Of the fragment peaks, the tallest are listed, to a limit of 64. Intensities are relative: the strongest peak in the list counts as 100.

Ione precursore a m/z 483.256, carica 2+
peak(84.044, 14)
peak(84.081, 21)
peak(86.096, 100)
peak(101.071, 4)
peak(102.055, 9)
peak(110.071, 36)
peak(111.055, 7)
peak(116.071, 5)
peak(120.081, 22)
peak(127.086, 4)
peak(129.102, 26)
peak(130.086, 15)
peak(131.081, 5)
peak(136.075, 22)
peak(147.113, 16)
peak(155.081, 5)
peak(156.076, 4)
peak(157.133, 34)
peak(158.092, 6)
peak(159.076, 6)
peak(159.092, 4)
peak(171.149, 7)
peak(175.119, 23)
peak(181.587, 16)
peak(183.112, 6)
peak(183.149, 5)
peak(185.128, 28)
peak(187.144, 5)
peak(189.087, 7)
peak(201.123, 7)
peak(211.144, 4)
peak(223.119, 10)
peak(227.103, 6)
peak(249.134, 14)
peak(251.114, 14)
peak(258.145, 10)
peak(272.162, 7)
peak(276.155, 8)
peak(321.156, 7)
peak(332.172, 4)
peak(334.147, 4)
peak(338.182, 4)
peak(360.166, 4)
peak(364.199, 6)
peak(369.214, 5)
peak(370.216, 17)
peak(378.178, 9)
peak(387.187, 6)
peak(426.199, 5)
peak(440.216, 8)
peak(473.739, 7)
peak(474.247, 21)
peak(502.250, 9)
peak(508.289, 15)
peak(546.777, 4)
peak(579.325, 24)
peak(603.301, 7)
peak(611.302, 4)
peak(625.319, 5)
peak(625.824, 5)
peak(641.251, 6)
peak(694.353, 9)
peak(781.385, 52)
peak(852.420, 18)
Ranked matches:
  LASDAGLYR | 99%
Modified residues: none | Intensity explained: 49% | Protein: Versican core protein (VCAN, P13611) | Cleavage: one end was not made by the enzyme | Residues whose order the peaks leave open: G6-L7
Assigned peaks:
Imm-L/I 86.096
int AS-CO 131.081
Imm-Y 136.075
a2 157.133
y1-NH3 158.092
int AS 159.076
y1 175.119
b2 185.128
b3 272.162
y2-NH3 321.156
y2 338.182
b4 387.187
b5-H2O 440.216
precursor-H2O 2+ 474.247
y4 508.289
y5 579.325
y6 694.353
y7 781.385
y8 852.420

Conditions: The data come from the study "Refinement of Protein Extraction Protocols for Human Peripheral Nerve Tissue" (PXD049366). Species of origin: Homo sapiens. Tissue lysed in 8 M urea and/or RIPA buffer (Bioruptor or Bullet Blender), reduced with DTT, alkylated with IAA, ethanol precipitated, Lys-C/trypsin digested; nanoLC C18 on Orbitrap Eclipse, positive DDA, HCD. Sample conditions: material: sural nerve tissue, fresh frozen; extract: RIPA buffer then 8 M urea, Bullet Blender; dose: 10000 µg tissue. The protease used was trypsin. The instrument in this experiment was Orbitrap Eclipse; ions were fragmented by HCD.